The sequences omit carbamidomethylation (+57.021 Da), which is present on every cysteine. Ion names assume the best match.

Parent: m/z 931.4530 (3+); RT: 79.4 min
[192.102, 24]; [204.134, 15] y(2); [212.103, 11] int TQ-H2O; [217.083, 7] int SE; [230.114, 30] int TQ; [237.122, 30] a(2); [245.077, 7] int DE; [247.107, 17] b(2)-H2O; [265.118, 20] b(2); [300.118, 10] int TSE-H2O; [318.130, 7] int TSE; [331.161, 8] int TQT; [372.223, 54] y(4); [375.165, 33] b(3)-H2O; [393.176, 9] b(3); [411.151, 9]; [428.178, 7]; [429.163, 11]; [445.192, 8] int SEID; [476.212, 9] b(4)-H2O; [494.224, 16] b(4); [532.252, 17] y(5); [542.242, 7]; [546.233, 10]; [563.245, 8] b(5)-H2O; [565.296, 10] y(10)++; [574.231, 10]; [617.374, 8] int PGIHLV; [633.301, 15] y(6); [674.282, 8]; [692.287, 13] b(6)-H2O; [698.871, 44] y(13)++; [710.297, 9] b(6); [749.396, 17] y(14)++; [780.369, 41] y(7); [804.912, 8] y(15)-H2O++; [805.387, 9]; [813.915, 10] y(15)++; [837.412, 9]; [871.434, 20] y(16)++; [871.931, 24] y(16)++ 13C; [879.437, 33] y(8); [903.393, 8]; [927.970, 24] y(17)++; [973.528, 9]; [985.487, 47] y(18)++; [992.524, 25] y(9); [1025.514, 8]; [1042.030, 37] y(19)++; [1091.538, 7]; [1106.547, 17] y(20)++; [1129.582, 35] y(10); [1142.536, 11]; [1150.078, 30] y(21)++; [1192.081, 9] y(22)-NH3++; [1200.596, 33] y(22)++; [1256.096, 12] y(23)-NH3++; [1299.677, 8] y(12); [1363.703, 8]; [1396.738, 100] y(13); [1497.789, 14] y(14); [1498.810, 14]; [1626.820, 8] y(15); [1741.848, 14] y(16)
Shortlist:
1) YTQTSEIDLDETPGIHLVFTCPAGK 99%
Mods: only the fixed ones
Theoretical neutral mass: 2791.3375 Da
Share of listed intensity explained: 85%
Bonds covered: 20 of 24
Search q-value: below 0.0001
Protein match: Apolipophorins (100120378, A0A7M7G5E8)
Position in protein: 1873-1897
Taxon: Nasonia vitripennis

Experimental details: Taxon: Nasonia vitripennis. Digested with trypsin. Instrument | Q Exactive HF.